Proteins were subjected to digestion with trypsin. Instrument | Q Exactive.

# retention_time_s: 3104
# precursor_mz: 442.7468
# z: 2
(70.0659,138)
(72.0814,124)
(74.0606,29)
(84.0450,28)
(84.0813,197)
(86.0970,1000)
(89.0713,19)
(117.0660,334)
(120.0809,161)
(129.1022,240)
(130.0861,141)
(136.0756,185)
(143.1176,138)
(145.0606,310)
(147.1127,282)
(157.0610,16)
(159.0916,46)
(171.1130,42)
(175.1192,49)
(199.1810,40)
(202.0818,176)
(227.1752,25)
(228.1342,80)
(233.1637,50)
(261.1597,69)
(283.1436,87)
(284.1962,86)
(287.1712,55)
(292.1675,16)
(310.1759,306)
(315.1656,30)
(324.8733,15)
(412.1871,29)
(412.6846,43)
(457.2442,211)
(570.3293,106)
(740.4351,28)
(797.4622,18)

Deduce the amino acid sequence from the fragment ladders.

The neutral mass calculated from the precursor m/z 442.7468 and charge 2+ is 883.479 Da.

y series, read from the C-terminus, beginning at water plus a proton (19.018):
y1 147.1127: +128.0949 = K
y2 310.1759: +163.0632 = Y
y3 457.2442: +147.0683 = F
y4 570.3293: +113.0851 = L/I
y6 740.4351: +170.1058 = a gap (could be A + V, or G + L/I, in either order)
y7 797.4622: +57.0271 = G
Remainder from the last y ion to MH+: 87.02 = S

Beginning at a proton (1.007), read the b ions from the N-terminus:
b2 145.0606: +144.0533 = a gap (could be G + S, in either order)
b3 202.0818: +57.0212 = G
b4 315.1656: +113.0838 = L/I

The peptide matched here is SGGLIFYK; its mass is calculated as 883.480 Da. These steps cannot tell L from I.

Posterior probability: 0.99
Identified fragments: 84.0813 imm K-NH3 | 86.0970 imm L/I | 117.0660 a2 | 120.0809 imm F | 129.1022 y1-H2O | 130.0861 y1-NH3 | 136.0756 imm Y | 143.1176 int. GL-CO | 145.0606 b2 | 147.1127 y1 | 171.1130 int. GL | 199.1810 int. LI-CO | 202.0818 b3 | 227.1752 int. LI | 228.1342 int. GGL | 233.1637 int. IF-CO | 261.1597 int. IF | 284.1962 int. GLI | 287.1712 a4 | 292.1675 y2-H2O | 310.1759 y2 | 315.1656 b4 | 457.2442 y3 | 570.3293 y4 | 740.4351 y6 | 797.4622 y7